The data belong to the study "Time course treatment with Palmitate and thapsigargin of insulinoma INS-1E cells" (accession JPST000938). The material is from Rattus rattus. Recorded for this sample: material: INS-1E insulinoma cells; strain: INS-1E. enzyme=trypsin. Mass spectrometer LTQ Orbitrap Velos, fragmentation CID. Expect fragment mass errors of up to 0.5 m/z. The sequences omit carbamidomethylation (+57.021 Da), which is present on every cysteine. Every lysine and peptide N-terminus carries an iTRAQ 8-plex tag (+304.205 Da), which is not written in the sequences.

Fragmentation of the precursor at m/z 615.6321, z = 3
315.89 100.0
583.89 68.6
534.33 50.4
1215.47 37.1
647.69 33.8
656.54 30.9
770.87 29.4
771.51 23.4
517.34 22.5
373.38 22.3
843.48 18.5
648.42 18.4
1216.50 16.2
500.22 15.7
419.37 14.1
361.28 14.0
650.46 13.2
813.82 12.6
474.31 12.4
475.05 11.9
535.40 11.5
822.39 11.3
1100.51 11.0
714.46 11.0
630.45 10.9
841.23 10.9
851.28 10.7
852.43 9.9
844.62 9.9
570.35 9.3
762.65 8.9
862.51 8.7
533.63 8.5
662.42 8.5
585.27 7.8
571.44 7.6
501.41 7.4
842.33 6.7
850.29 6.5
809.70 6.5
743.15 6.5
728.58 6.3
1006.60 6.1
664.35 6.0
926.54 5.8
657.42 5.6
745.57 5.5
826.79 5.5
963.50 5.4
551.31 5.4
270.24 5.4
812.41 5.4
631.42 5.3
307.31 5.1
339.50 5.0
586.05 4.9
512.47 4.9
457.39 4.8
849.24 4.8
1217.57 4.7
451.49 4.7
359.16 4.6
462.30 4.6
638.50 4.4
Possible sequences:
1) NDQCYDDIRVSR	0.99
Mods: only the fixed ones
Molecular formula: C68[13C]7H121N24[15N]O27S
Theoretical neutral mass: 1843.8790 Da
Explained intensity: 46%
Cleavages seen: 8 of 11
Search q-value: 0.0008
Measured neutral mass: 1843.874 Da
Fragment matches: 315.89: y5(2+), 361.28: y3, 373.38: y6(2+), 419.37: b1, 512.47: y8(2+), 517.34: y4, 534.33: b2, 535.40: b2 M+1, 630.45: y5, 631.42: y5 M+1, 656.54: y10(2+), 662.42: b3, 745.57: y6, 822.39: b4, 843.48: y7-17, 844.62: y7-17 M+1, 1100.51: b6, 1215.47: b7, 1216.50: b7 M+1